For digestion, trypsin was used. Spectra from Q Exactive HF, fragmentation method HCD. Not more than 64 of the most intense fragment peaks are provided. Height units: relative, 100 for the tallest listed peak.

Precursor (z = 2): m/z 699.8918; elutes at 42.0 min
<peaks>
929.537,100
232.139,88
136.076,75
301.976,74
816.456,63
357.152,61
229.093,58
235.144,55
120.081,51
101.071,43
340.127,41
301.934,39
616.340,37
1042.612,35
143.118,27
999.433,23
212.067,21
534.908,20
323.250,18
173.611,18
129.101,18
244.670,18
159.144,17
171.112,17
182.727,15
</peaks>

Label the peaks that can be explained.
101.071 [Imm-Q], 143.118 [internal-LG-CO], 171.112 [internal-LG], 212.067 [b2-NH3], 229.093 [b2], 232.139 [y2], 340.127 [b3-NH3], 357.152 [b3], 616.340 [y6], 816.456 [y8], 929.537 [y9], 1042.612 [y10]

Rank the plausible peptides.
- NNQILSLGLVDGR (confidence 99%)

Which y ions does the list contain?
y2, y6, y8, y9 and y10.

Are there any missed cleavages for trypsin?
Zero.